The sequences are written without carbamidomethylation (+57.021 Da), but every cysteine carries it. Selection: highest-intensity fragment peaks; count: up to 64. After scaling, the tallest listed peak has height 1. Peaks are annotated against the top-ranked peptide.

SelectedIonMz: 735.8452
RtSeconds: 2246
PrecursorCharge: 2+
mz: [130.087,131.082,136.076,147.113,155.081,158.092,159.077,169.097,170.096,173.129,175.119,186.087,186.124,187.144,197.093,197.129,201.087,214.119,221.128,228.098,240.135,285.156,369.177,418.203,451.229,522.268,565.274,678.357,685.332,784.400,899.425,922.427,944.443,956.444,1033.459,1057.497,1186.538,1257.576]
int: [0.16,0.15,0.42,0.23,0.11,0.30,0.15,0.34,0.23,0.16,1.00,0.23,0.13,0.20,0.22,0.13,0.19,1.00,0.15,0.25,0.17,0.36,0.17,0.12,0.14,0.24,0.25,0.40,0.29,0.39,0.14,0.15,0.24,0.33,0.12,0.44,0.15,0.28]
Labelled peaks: 175.119 is y1 +R; 451.229 is y3 +FE; 522.268 is y4 +A; 685.332 is y5 +Y; 784.400 is y6 +V; 899.425 is y7 +D; 956.444 is y8 +G; 1057.497 is y9 +T; 1186.538 is y10 +E; 1257.576 is y11 +A; 214.119 is b2 +VN; 285.156 is b3 +A; 158.092 is y1-17; 197.093 is b2-17; 186.124 is a2; 131.082 is TG-28 internal; 159.077 is TG internal; 186.087 is NA internal; 201.087 is AE internal; 136.076 is imm. Y
Candidate sequences:
1. VNAETGDVYAFER: 99%
Formula: C64H95N17O23
Calculated mass: 1469.6787 Da
Bond coverage: 10 of 12
Observed mass: 1469.676 Da

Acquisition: Source organism: Equus caballus. The study profiles the equine synovial fluid proteome to find protein markers that separate septic from non-septic joint disease, and osteoarthritis from osteochondrosis. Synovial fluid from clinically diagnosed horses and from healthy abattoir joints was compared by label-free quantitative proteomics. The runs here cover the healthy, osteoarthritis and osteochondrosis groups. Recorded for this sample: material: synovial fluid; health: osteochondrosis; extract: ProteoMiner low-abundance protein enrichment, on-bead tryptic digest. The proteins were cleaved with trypsin. Measured on Q Exactive.